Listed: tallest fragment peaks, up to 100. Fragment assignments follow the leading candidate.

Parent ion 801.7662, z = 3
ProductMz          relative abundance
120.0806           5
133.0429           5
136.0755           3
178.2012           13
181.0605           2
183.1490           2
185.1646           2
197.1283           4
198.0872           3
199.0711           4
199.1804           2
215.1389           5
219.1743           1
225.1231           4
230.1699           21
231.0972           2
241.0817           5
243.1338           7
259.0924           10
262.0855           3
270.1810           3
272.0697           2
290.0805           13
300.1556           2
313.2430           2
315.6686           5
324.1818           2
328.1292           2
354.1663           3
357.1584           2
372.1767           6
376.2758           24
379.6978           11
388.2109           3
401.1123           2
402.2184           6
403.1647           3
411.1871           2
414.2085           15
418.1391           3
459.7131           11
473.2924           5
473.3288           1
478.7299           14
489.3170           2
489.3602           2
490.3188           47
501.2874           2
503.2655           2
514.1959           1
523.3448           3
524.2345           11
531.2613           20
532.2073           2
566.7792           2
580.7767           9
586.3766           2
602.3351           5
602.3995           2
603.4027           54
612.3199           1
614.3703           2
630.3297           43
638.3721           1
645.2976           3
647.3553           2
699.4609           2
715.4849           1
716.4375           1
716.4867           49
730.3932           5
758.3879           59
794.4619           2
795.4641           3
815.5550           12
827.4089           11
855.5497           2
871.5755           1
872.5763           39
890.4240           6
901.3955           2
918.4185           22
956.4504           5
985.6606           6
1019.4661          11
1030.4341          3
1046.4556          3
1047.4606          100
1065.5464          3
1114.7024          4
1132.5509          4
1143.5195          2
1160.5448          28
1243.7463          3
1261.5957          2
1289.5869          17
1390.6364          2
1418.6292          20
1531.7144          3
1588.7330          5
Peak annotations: 133.0429 imm(C(cam)) | 215.1389 EI-CO internal | 225.1231 EI-H2O internal | 230.1699 intact tag | 231.0972 EE-CO internal | 241.0817 EE-H2O internal | 243.1338 EI internal | 259.0924 EE internal | 262.0855 C(cam)E-CO internal | 270.1810 LGV internal | 272.0697 C(cam)E-H2O internal | 290.0805 C(cam)E internal | 300.1556 ELG internal | 354.1663 EIE-H2O internal | 372.1767 EIE internal | 376.2758 y1 | 402.2184 b2 | 403.1647 C(cam)EI internal | 418.1391 QC(cam)E internal | 473.2924 y2-NH3 | 490.3188 y2 | 503.2655 a3 | 531.2613 b3 | 532.2073 C(cam)EIE internal | 586.3766 y3-NH3 | 602.3351 a4 | 603.4027 y3 | 612.3199 b4-H2O | 630.3297 b4 | 699.4609 y4-NH3 | 716.4867 y4 | 730.3932 a5 | 758.3879 b5 | 815.5550 y5 | 855.5497 y6-NH3 | 872.5763 y6 | 890.4240 a6 | 901.3955 b6-NH3 | 918.4185 b6 | 985.6606 y7 | 1019.4661 a7 | 1030.4341 b7-NH3 | 1047.4606 b7 | 1114.7024 y8 | 1132.5509 a8 | 1143.5195 b8-NH3 | 1160.5448 b8 | 1243.7463 y9 | 1261.5957 a9 | 1289.5869 b9 | 1390.6364 a10 | 1418.6292 b10 | 1531.7144 b11 | 1588.7330 b12
Best match: (tmt)-GDEVQC(cam)EIEELGVIINK(tmt) (99%)
Elemental formula: C98[13C]8H177N23[15N]2O35S | Calculated mass: 2402.2769 Da | Precursor error: -0.0 ppm | Backbone bonds with an ion: 15 of 16 | Precursor neutral mass: 2402.277 Da | Order taken from the database: G1-D2

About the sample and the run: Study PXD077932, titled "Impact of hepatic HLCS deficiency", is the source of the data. Sample source (organism): Mus musculus. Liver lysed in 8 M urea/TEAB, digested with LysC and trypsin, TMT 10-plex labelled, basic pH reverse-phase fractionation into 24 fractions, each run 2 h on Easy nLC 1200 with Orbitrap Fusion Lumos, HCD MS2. Recorded for this sample: run type: fraction series; material: liver; genotype: Hlcs floxed; time: 24 h fasted; tmt mix: eGFP-injected control and iCre-injected Hlcs liver knockout; fraction: 15. enzyme=trypsin. Instrument used: Orbitrap Fusion Lumos. Fragmentation used: HCD.